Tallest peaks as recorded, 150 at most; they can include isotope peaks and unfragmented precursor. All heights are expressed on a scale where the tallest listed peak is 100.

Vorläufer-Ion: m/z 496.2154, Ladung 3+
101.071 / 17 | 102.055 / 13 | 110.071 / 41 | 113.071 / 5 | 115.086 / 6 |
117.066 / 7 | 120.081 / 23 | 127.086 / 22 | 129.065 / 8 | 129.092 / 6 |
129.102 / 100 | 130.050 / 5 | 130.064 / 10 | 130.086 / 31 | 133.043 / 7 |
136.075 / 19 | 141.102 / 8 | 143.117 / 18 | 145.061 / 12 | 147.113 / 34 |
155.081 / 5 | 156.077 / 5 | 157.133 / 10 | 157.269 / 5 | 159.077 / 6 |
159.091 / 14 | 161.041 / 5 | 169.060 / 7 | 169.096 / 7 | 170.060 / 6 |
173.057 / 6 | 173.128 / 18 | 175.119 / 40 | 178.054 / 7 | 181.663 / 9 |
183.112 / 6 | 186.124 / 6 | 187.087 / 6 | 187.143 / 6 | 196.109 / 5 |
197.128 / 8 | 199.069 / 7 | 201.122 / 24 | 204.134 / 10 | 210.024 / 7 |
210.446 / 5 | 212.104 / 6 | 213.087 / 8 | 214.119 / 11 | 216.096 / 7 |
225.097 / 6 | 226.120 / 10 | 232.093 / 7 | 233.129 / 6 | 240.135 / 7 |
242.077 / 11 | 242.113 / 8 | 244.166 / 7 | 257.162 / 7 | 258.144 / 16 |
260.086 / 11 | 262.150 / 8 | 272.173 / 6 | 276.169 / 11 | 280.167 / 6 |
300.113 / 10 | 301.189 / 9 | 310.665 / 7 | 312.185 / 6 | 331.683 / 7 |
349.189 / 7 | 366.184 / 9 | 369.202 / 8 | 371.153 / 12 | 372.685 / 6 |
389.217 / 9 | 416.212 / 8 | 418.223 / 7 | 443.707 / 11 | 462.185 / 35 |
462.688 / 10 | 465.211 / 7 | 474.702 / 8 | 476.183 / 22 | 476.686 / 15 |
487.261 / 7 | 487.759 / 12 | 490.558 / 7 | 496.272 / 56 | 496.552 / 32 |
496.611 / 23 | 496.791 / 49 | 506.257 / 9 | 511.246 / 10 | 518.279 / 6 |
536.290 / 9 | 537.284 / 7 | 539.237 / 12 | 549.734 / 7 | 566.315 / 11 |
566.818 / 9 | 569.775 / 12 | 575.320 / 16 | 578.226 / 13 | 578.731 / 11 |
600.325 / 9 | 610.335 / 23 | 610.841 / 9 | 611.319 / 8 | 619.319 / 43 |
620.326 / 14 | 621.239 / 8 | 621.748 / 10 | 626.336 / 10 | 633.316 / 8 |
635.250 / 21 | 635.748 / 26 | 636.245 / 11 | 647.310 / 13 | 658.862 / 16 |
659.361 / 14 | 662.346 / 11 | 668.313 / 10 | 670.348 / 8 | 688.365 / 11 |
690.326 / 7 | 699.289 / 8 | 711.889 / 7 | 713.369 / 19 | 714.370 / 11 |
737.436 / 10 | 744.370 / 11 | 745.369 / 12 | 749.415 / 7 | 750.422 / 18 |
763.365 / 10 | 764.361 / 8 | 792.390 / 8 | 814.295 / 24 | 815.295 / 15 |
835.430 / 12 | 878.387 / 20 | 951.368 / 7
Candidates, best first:
- C[+39.9949]RAPAC[+57.0215]DHFGNAK | 75%
Precursor neutral mass: 1485.624 Da
Peak labels: imm. H = 110.071, imm. F = 120.081, y1-H2O = 129.102, y1-NH3 = 130.086, imm. C(cam) = 133.043, y1 = 147.113, y2-NH3 = 201.122, internal APA = 240.135, b2 = 300.113, b3 = 371.153, y4 = 389.217, y8++ = 474.702, b8++ = 476.183, b8++ M+1 = 476.686, a5 = 511.246, y5 = 536.290, b5 = 539.237, y10-H2O++ = 549.734, b10++ = 578.226, b10++ M+1 = 578.731, b11++ = 635.250, b11++ M+1 = 635.748, b11++ M+2 = 636.245, b7 = 814.295, b7 M+1 = 815.295, b8 = 951.368

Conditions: Organism(s): Mus musculus. Protein cleavage by trypsin. Peptides were fragmented with HCD and the spectra were recorded on Orbitrap Eclipse.